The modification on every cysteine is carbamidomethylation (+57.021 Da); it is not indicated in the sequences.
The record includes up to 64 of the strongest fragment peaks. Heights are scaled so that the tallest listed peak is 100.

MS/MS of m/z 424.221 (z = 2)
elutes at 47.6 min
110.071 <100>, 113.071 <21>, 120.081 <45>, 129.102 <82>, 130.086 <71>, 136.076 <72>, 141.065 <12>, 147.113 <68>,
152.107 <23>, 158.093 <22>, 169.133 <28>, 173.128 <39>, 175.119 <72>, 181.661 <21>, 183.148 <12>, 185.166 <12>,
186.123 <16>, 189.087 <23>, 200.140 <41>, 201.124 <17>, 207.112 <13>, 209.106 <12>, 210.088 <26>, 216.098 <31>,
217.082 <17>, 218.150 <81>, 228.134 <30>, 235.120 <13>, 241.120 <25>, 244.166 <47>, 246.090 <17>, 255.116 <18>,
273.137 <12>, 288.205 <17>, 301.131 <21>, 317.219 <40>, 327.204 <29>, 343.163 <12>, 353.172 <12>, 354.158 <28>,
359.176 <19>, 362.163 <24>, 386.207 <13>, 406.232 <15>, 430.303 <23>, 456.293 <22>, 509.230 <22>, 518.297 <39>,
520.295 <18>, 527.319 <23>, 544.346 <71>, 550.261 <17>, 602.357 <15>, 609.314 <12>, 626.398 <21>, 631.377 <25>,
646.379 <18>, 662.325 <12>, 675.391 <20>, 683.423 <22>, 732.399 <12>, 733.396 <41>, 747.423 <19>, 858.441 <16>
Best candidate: DGMNLVAK
Confidence: 99%
PTMs: none | Monoisotopic mass: 846.4269 Da | Intensity explained: 32% | Cleavages seen: 7 of 7 | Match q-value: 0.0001 | Source protein: Trehalose-6-phosphate synthase (otsA, P9WN11) | Location: 403-410 | Residues whose order the peaks leave open: none
Assignments:
147.113  y1+
218.150  y2+
317.219  y3+
430.303  y4+
544.346  y5+
675.391  y6+
732.399  y7+
129.102  y1-H2O+
130.086  y1-NH3+
200.140  y2-H2O+
201.124  y2-NH3+
527.319  y5-NH3+
327.204  int. NLV
359.176  int. MNL

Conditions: The sample was sourced from Mycobacterium tuberculosis H37Rv. Protease used: trypsin. Analysis was carried out on Orbitrap Eclipse.